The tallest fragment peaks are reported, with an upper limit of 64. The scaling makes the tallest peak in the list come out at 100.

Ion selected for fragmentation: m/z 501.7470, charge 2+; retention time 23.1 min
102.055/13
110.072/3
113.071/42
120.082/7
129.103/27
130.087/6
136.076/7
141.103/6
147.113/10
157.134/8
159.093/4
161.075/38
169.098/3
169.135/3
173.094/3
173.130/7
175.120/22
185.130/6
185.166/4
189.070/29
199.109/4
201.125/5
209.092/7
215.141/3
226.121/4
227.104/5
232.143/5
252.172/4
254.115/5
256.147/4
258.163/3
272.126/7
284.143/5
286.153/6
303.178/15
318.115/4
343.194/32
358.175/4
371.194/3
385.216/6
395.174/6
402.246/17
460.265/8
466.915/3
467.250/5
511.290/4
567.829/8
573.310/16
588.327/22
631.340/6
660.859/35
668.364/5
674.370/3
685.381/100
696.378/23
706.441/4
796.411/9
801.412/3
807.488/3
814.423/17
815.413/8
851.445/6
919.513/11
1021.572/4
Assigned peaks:
685.381 → y5
161.075 → a2
343.194 → y5²⁺
189.070 → b2
588.327 → y4
175.120 → y1
402.246 → y3
814.423 → y6
303.178 → y2
102.055 → immonium E
796.411 → y6-H2O
209.092 → internal EP-H2O
385.216 → y3-NH3
286.153 → y2-NH3
284.143 → internal PW
227.104 → internal EP
256.147 → internal PW-CO
318.115 → b3
199.109 → internal EP-CO
159.093 → immonium W
Match: GMEPWVQR
Probability: 99%
Runners-up: n/a
Molecular formula: C44H67N13O12S; Explained intensity: 51%; Bonds covered: 6 of 7; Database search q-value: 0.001

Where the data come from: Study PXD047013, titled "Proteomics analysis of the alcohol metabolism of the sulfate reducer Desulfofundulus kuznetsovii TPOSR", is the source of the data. Sampled organism(s): Desulfofundulus sp. TPOSR. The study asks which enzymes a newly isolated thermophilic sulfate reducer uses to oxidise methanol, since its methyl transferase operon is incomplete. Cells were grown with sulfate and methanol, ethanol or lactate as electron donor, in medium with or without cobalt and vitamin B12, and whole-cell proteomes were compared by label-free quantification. Conditions of this sample: strain: TPOSR (DSM 110707); genome: GCF_011393055.1; material: cells; treatment: lactate (20 mM) as electron donor; time: mid-exponential phase. Cleavage enzyme: trypsin. The peptide ions were fragmented by HCD; the mass spectrometer was Orbitrap Exploris 480.